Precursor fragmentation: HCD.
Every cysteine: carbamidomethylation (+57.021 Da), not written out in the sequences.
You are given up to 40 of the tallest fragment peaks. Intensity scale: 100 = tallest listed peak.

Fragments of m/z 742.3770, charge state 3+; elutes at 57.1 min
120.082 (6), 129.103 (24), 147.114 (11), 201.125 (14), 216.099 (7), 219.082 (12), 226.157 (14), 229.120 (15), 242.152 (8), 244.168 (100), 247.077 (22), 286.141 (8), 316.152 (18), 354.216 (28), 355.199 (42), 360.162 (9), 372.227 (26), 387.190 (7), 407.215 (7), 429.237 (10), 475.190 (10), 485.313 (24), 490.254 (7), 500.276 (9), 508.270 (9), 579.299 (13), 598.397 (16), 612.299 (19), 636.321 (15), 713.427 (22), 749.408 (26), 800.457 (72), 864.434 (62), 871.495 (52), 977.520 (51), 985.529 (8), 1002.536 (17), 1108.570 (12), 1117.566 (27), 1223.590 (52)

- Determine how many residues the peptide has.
  It contains 20 residues.

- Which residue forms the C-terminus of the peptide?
  It is lysine (K).

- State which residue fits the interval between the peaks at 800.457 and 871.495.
  Between the peaks lies a gap of 71.038, matching alanine (A), for which the residue mass is 71.037.

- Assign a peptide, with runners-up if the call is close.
    KMFTAGIDLMDMASDILQPK (confidence 0.99)

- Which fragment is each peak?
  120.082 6 F immonium
129.103 24 y1-H2O
147.114 11 y1
201.125 14 int ID-CO
216.099 7 unknown
219.082 12 int MD-CO
226.157 14 y2-H2O
229.120 15 int ID
242.152 8 int LQ
244.168 100 y2
247.077 22 int MD
286.141 8 int GID
316.152 18 int SDI
354.216 28 y3-H2O
355.199 42 y3-NH3
360.162 9 int DLM
372.227 26 y3
387.190 7 int ASDI
407.215 7 b3
429.237 10 int SDIL
475.190 10 int DLMD
485.313 24 y4
490.254 7 b4-H2O
500.276 9 unknown
508.270 9 unknown
579.299 13 b5
598.397 16 y5
612.299 19 b11 2+
636.321 15 b6
713.427 22 y6
749.408 26 b7
800.457 72 y7
864.434 62 b8
871.495 52 y8
977.520 51 b9
985.529 8 unknown
1002.536 17 y9
1108.570 12 b10
1117.566 27 y10
1223.590 52 b11

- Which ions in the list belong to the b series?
  b3, b5, b6, b7, b8, b9, b10 and b11.

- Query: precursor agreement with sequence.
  +6.7 ppm, based on a calculated m/z of 742.3720.

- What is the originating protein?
  Delta(3,5)-Delta(2,4)-dienoyl-CoA isomerase, mitochondrial (ECH1, Q13011), residues 112 to 131.